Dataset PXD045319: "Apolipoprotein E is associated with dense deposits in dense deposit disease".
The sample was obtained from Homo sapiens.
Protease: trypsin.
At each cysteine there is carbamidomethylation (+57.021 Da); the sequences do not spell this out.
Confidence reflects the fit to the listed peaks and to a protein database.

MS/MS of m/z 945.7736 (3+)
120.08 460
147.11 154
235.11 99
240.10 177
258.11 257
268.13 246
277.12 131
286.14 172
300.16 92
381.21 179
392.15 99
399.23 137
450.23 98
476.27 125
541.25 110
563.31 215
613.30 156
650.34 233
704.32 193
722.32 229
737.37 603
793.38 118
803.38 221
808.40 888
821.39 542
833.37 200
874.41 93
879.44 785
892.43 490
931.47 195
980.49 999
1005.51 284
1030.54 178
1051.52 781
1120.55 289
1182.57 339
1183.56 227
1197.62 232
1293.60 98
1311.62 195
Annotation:
147.11	y1
476.27	y4
563.31	y5
650.34	y6
737.37	y7
808.40	y8
879.44	y9
980.49	y10
1051.52	y11
1182.57	y12
1311.62	y13
286.14	b2
399.23	b3
722.32	b5
821.39	b6
892.43	b7
1005.51	b8
1120.55	b9
1293.60	y13-H2O
268.13	b2-H2O
381.21	b3-H2O
541.25	b4-H2O
704.32	b5-H2O
803.38	b6-H2O
874.41	b7-H2O
240.10	int. EQ-H2O
258.11	int. EQ
277.12	int. FE
300.16	int. ALD
392.15	int. DFE
120.08	Imm-F
Rank 1: EK[+27.9949]LCYVALDFEQEMATAASSSSLEK
Chance of being right: 75%
Lower-ranked matches: [+27.9949]-EKLCYVALDFEQEMATAASSSSLEK (prob. 10%)
Measured neutral mass: 2834.299 Da